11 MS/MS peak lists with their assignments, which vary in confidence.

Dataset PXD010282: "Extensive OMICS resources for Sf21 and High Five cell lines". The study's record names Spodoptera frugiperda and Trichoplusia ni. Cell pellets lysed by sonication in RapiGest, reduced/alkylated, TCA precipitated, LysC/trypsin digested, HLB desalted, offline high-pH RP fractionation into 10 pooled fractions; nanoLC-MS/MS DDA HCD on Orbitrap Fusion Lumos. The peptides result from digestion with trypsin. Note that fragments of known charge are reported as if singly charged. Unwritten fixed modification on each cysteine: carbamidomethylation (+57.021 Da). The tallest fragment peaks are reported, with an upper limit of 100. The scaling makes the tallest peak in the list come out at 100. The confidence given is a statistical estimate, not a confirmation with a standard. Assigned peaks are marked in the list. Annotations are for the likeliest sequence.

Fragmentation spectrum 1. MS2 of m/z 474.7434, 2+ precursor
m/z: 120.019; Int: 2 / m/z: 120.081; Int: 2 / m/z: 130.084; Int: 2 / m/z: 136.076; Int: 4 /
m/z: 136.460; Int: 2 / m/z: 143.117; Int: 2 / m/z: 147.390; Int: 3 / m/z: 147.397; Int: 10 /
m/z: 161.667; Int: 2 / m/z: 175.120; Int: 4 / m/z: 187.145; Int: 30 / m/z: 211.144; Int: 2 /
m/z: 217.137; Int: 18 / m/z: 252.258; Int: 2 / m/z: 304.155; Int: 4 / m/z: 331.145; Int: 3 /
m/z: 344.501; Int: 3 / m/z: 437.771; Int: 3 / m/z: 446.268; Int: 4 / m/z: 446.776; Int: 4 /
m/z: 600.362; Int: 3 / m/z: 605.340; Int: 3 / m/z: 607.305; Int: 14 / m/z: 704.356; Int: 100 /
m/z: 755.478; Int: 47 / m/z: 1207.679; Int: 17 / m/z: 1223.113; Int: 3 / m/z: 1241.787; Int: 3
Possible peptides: no reliable match

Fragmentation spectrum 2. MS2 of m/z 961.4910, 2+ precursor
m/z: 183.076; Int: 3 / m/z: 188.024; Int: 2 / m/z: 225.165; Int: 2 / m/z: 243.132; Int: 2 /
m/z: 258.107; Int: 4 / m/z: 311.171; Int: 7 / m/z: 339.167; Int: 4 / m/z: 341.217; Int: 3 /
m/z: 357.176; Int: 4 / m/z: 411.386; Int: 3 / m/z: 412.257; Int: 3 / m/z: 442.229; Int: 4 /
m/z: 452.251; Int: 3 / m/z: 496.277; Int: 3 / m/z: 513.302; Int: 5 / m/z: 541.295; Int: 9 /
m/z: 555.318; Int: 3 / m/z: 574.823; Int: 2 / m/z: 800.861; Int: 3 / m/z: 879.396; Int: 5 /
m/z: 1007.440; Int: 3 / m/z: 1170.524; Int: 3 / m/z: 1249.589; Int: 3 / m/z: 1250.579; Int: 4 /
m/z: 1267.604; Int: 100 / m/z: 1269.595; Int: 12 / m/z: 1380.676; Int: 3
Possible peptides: no peptide assigned

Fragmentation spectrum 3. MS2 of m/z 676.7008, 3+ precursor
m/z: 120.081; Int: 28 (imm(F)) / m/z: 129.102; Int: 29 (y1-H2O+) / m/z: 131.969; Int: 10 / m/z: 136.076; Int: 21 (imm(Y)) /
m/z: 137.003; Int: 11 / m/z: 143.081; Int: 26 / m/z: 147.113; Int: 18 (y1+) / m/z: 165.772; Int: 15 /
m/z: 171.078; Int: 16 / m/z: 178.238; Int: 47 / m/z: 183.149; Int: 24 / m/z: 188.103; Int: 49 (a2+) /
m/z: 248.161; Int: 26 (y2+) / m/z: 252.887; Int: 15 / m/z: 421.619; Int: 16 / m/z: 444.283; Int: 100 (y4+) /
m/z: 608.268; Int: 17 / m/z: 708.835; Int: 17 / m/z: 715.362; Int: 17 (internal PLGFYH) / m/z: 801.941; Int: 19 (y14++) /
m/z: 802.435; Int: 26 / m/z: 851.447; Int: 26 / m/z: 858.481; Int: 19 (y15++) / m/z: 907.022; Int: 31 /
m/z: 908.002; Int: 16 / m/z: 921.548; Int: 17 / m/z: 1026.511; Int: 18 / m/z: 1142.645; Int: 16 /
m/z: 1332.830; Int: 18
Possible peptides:
1. NTPLGFYHVQNITVPVTK (confidence 0.90)
Calculated mass: 2027.0840 Da
Precursor mass error: -1.7 ppm
Share of listed intensity explained: 46%
Bonds covered: 5 of 17
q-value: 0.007

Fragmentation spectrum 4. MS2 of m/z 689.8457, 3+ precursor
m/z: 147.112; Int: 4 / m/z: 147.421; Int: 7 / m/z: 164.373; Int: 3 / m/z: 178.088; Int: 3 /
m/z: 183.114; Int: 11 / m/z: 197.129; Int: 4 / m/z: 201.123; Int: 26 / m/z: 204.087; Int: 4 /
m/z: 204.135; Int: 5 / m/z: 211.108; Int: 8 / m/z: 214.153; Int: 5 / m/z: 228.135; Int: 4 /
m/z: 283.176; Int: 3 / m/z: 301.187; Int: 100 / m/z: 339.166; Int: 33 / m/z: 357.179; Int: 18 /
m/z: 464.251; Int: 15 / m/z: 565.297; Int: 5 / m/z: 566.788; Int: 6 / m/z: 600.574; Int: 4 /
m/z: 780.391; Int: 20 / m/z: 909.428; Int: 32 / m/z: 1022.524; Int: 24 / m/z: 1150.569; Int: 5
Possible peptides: no confident match

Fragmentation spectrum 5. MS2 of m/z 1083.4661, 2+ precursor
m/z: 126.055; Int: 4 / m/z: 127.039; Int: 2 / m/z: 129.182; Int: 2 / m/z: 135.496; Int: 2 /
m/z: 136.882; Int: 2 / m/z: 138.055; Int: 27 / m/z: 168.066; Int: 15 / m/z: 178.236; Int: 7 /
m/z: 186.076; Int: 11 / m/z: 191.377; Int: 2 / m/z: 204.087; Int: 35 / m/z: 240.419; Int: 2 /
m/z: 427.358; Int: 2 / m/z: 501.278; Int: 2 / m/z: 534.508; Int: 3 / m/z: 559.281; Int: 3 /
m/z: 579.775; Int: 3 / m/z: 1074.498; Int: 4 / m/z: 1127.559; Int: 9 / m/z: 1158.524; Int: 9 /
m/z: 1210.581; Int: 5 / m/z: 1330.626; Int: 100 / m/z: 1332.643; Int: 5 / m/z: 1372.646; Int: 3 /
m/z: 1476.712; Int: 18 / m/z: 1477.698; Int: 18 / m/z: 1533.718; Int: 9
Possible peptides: none found

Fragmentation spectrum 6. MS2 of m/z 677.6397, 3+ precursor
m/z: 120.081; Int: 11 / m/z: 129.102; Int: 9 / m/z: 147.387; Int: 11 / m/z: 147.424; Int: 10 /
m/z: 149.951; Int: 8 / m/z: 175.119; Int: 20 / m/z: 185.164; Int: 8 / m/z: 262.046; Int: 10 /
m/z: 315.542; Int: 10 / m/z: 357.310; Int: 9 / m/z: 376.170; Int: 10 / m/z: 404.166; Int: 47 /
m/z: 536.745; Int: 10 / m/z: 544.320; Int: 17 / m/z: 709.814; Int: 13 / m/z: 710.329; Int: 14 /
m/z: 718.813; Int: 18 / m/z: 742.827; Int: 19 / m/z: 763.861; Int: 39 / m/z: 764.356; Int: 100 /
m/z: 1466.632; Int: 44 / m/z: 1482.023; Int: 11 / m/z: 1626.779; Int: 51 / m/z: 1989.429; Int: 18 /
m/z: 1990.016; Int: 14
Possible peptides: no peptide assigned

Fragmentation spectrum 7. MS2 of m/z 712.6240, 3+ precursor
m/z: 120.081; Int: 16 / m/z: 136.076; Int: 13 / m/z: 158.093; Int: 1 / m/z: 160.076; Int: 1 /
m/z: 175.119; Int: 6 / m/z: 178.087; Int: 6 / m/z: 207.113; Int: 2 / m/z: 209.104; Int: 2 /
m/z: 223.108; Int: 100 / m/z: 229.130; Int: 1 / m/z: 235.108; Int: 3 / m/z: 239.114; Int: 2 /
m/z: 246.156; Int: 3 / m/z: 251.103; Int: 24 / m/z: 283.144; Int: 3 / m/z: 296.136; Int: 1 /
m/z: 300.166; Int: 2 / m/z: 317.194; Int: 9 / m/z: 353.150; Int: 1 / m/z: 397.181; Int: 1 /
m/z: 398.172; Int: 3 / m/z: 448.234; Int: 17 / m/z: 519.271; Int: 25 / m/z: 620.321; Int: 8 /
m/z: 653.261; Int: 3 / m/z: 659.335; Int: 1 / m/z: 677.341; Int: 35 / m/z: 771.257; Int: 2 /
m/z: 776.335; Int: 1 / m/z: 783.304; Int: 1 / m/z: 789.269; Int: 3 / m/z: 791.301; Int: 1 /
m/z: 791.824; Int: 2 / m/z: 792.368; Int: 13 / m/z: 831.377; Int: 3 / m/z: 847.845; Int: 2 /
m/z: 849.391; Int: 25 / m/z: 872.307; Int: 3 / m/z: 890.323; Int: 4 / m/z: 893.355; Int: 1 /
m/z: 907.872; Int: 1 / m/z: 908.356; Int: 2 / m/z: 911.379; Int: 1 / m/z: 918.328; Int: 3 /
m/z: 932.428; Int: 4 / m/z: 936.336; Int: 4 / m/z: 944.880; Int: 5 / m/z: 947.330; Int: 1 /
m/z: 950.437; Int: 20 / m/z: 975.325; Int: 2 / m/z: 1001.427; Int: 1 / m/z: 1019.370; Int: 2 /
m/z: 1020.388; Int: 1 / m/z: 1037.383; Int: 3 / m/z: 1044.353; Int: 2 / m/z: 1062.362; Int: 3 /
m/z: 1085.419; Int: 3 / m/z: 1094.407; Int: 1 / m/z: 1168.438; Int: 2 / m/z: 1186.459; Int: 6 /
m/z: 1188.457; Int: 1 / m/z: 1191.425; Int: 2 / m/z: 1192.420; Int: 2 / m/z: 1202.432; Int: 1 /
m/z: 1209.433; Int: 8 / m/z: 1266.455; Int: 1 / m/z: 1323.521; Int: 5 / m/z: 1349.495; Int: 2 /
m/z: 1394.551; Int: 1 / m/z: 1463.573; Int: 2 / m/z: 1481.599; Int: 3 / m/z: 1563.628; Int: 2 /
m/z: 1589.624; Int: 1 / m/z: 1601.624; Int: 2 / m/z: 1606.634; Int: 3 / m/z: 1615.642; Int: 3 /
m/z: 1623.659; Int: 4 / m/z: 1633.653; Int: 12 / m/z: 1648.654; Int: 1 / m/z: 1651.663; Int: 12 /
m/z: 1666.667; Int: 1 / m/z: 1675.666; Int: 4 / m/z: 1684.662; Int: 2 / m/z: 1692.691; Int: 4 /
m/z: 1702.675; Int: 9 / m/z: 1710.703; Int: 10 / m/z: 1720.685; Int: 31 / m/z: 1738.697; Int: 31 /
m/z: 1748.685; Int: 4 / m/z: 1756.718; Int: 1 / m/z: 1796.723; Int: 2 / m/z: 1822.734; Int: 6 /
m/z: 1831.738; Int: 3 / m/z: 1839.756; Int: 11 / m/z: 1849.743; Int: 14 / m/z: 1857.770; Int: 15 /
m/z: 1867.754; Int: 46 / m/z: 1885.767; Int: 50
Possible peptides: none found

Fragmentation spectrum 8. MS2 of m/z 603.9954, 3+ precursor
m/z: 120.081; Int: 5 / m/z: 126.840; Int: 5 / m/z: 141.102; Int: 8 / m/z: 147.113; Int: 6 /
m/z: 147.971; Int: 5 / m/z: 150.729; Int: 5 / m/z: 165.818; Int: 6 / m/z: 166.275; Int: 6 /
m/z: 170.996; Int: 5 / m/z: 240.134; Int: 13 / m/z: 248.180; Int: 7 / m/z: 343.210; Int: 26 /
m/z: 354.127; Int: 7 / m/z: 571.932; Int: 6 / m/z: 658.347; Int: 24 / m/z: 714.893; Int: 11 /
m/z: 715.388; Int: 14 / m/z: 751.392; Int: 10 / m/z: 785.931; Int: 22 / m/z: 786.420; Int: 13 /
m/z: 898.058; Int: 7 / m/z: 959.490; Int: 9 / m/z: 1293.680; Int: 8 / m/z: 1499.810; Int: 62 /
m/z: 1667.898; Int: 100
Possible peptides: not identified

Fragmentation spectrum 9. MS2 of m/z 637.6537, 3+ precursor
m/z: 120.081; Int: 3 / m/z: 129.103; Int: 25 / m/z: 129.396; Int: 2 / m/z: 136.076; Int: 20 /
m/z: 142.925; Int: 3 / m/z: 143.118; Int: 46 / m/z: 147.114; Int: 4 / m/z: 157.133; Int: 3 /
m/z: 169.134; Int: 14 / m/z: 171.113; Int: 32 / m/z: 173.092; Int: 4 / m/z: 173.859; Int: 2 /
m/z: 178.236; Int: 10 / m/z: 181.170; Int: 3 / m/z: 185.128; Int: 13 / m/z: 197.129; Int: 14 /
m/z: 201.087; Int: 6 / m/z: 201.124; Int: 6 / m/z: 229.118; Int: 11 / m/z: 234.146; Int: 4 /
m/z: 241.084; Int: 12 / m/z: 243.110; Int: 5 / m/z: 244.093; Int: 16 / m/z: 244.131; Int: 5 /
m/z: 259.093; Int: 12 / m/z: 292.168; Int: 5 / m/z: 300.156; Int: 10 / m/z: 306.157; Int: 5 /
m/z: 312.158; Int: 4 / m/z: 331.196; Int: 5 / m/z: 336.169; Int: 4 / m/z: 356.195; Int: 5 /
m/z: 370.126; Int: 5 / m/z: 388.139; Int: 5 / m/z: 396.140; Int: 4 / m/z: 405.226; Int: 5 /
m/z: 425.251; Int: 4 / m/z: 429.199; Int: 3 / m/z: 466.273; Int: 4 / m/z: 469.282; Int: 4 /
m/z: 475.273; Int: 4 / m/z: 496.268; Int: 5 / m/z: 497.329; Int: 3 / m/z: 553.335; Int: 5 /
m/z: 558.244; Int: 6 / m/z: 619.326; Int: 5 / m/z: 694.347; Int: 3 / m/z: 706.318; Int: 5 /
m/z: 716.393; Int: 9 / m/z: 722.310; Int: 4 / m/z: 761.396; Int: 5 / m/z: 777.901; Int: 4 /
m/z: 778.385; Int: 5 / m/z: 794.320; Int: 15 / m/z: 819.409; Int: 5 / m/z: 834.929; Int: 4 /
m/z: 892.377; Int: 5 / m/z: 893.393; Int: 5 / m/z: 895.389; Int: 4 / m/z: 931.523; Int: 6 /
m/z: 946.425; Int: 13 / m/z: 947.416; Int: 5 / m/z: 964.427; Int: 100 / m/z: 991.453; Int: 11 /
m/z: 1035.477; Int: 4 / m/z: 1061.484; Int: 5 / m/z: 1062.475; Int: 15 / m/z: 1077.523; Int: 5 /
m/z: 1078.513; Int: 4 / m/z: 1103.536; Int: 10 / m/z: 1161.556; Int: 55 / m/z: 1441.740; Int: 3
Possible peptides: not identified

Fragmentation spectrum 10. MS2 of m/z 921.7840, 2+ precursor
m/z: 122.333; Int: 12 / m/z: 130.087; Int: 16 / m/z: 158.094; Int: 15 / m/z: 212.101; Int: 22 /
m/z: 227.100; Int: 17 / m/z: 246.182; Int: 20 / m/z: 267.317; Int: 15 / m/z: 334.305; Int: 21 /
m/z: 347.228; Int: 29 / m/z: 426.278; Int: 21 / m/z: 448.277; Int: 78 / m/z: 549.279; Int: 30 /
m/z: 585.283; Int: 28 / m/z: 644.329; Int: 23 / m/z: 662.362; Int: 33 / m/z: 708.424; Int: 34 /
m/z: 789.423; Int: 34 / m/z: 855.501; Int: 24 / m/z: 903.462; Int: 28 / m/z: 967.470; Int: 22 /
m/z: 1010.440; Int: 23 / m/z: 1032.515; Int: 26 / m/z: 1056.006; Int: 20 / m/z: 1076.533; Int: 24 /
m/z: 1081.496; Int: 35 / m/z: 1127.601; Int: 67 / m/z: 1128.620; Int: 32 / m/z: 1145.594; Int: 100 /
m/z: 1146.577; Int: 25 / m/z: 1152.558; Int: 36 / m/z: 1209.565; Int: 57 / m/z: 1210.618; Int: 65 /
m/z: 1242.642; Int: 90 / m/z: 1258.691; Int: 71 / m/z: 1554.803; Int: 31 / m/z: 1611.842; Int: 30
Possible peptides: no confident match

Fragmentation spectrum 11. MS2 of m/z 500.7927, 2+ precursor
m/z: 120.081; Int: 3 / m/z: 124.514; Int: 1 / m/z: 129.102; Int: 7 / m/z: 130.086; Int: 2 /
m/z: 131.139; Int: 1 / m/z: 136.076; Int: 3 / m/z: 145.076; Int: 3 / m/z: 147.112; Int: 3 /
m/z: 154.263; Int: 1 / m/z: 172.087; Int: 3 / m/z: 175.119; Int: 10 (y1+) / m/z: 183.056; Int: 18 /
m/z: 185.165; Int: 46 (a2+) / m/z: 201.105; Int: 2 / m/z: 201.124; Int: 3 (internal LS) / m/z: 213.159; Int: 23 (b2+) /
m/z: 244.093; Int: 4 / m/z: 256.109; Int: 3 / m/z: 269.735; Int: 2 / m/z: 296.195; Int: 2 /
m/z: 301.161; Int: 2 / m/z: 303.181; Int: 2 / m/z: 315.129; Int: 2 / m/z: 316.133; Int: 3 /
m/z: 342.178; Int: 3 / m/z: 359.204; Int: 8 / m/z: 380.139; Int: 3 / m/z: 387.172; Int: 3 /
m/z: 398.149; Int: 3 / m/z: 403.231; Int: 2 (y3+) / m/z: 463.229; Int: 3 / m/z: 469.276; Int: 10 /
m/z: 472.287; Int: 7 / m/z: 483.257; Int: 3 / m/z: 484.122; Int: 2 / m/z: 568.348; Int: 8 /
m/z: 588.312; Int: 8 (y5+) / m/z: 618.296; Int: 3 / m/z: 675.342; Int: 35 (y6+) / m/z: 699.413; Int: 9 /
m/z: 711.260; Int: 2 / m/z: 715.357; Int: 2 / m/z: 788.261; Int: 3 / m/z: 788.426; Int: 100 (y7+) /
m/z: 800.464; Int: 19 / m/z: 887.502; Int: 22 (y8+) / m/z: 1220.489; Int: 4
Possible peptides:
1. IVLSNALDR (confidence 0.95)
Calculated mass: 999.5713 Da
Precursor mass error: -0.4 ppm
Share of listed intensity explained: 61%
Bonds covered: 6 of 8
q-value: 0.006
Protein match: Uncharacterized protein LOC113492950 isoform X1 (LOC113492950, A0A7E5VDW8)